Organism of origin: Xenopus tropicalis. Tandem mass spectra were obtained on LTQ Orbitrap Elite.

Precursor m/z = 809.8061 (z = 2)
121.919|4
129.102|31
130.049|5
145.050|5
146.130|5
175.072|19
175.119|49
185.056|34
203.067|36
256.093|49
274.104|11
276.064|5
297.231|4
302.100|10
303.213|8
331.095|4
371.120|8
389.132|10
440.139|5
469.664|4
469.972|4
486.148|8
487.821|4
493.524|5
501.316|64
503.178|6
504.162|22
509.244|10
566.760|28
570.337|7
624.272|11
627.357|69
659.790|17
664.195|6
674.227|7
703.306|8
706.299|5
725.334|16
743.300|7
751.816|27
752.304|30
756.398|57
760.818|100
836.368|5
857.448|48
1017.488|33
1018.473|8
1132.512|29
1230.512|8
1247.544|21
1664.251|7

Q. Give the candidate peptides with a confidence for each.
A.
#1 DSADDC(+57.02)TEGS(+79.97)PTKR - confident, 99%

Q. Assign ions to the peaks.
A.
y1 +R	175.12
y2 +K	303.21
y4 +PT	501.32
y6 +GS(+79.97)	725.33
y13(2+)	752.30
b2 +DS	203.07
b3 +A	274.10
b4 +D	389.13
b5 +D	504.16
b6 +C(+57.02)	664.20
y5-98	570.34
y6-98	627.36
y7-98	756.40
y7-18	836.37
y8-98	857.45
y9-98	1017.49
y9-98(2+)	509.24
y10-98	1132.51
y10-98(2+)	566.76
y11-98	1247.54
y11-98(2+)	624.27
y12-98(2+)	659.79
y13-98(2+)	703.31
y13-18(2+)	743.30
b2-18	185.06
b3-18	256.09
b4-18	371.12
b5-18	486.15
a2	175.07
prec-98(2+)	760.82
internal-DC(+57.02)	276.06
internal-ADD	302.10